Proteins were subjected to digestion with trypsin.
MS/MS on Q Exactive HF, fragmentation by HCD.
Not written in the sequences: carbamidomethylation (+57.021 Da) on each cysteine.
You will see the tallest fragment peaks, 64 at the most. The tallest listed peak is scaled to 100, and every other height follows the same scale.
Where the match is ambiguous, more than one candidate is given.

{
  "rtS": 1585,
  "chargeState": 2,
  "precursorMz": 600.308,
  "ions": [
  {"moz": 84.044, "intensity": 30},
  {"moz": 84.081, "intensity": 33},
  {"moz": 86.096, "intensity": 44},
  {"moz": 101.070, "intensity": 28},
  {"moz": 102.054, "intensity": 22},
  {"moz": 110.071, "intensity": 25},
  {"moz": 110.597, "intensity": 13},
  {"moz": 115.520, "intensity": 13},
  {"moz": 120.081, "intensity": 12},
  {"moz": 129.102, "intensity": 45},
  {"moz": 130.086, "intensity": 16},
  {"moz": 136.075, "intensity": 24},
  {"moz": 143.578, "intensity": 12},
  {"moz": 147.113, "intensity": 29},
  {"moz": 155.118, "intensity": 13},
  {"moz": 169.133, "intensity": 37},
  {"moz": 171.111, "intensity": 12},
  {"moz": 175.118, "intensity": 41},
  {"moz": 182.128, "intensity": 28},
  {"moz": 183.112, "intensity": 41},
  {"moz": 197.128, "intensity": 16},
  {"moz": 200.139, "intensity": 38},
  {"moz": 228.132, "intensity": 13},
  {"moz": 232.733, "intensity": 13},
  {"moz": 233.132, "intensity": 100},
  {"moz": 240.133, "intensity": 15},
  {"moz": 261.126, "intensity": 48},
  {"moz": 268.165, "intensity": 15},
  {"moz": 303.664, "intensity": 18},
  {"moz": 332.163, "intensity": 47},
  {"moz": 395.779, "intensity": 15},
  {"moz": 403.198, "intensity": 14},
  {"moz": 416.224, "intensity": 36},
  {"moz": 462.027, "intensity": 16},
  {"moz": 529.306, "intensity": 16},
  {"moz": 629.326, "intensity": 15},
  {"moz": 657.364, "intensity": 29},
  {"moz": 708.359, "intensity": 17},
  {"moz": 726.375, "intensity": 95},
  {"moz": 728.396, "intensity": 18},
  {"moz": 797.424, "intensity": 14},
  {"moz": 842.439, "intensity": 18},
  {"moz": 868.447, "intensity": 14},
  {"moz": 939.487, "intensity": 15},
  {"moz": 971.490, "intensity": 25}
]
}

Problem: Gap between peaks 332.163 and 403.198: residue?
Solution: Spacing 71.035 -> alanine (A), residue mass 71.037.

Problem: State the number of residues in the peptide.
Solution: Residue count: 11.

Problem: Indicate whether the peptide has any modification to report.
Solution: Yes, the peptide has oxidation on M1.

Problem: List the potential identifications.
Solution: M(+15.99)LAAAPPQEQK
Estimated confidence: very strong, 99%
Competing matches: none close

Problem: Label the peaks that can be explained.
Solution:
mz,ion
84.044,imm(E-H2O)
84.081,imm(K-NH3)
86.096,imm(L/I)
101.070,imm(Q)
102.054,imm(E)
129.102,y1-H2O
130.086,y1-NH3
147.113,y1
197.128,b2-CH4SO
233.132,a2
240.133,int AAP
261.126,b2
268.165,b3-CH4SO
332.163,b3
403.198,b4
629.326,y5
708.359,y6-H2O
726.375,y6
797.424,y7
868.447,y8
939.487,y9

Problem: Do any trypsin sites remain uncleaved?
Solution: Missed sites: 0.

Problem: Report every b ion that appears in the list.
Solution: b2, b3 and b4.

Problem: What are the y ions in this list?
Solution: y1, y5, y6, y7, y8 and y9.